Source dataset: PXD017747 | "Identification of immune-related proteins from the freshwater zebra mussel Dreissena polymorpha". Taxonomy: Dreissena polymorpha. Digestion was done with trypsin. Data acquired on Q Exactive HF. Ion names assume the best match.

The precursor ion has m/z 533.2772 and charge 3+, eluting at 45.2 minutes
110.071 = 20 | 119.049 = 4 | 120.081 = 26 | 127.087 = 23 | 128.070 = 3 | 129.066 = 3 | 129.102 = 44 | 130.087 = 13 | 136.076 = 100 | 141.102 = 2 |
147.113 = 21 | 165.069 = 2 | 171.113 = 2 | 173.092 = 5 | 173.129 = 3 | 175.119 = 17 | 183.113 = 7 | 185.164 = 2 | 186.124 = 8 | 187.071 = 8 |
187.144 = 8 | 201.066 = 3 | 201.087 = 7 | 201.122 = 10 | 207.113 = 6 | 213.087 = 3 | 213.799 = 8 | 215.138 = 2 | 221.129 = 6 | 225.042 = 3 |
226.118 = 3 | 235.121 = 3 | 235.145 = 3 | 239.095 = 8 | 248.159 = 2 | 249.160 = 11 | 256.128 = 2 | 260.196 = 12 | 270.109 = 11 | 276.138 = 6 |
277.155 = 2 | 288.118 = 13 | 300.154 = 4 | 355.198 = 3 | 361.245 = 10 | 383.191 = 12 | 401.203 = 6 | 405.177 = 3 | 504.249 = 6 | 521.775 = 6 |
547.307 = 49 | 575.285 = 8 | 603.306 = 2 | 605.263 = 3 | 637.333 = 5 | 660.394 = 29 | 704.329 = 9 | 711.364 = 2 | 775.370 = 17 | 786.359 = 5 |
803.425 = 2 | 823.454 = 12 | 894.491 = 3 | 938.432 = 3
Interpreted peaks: {"y1-H2O": 129.10, "y1-NH3": 130.09, "imm(Y)": 136.08, "y1": 147.11, "int(VA)": 171.11, "int(AE-CO)": 173.09, "int(GE)": 187.07, "int(TI-CO)": 187.14, "int(AE)": 201.09, "int(TI)": 215.14, "int(YL-CO)": 249.16, "y2": 260.20, "int(GET-H2O)": 270.11, "b2": 276.14, "int(YL)": 277.16, "int(GET)": 288.12, "int(EVA)": 300.15, "y3": 361.25, "int(LGET)": 401.20, "b3": 405.18, "b4": 504.25, "y5": 547.31, "b5": 575.29, "y6": 660.39, "b6": 704.33, "b7-CH4SO": 711.36, "b7": 775.37, "y7": 823.45, "y8": 894.49, "b8": 938.43}
Peptide: M(ox)KEVAEAYLGETIK (confident)
Modifications: oxidation on M1
Elemental formula: C70H116N16O24S
Precursor mass error: +1.8 ppm
Explained intensity: 66%
Organism: Dreissena polymorpha
Measured neutral mass: 1596.810 Da